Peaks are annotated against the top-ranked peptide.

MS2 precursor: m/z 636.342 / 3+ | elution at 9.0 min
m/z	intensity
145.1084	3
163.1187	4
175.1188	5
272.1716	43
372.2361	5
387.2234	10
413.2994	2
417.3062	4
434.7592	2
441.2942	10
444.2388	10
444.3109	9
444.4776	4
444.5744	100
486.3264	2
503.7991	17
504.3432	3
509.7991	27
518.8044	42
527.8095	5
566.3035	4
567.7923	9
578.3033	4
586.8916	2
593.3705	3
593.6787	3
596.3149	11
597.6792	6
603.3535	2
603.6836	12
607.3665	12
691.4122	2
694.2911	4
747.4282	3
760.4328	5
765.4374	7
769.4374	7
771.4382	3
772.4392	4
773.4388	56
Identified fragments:
145.1084	intact tag
175.1188	y1
272.1716	y2
387.2234	b5 2+
417.3062	b1
434.7592	y7-H3PO4 2+
441.2942	int(PAK[+144.1021])
486.3264	b2-H2O
504.3432	b2
518.8044	y9-H3PO4 2+
567.7923	y9 2+
596.3149	y6-H3PO4
603.6836	p-H3PO4 3+
607.3665	b8 2+
691.4122	b10 2+
694.2911	y6
769.4374	b12-H3PO4 2+
773.4388	b5
ID: [+144.1021]-K[+144.1021]SPGDPAK[+144.1021]PASS[+79.9663]PR
Est. probability: 95%
Lower-ranked matches: n/a
Calculated monoisotopic mass: 1906.0039 Da
Matched intensity: 51%
Taxon: Homo sapiens
Order taken from the database: P3-D5, P6-K8, P9-A10, S11-S12

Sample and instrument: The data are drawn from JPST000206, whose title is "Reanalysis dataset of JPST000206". Species sampled: Homo sapiens. IMAC phosphopeptide enrichment, iTRAQ labelling (metastatic 116/117, parent 114/115), SCX fractionation, reversed-phase LC-MS/MS on LTQ Orbitrap Velos with HCD or CID fragmentation. Sample details: strain: HCT116; material: cells; extract: IMAC phosphopeptide enrichment; itraq mix: metastatic clone (116, 117) and non-metastatic parent clone (114, 115). Digest: trypsin. What were the spectra measured on? LTQ Orbitrap Velos.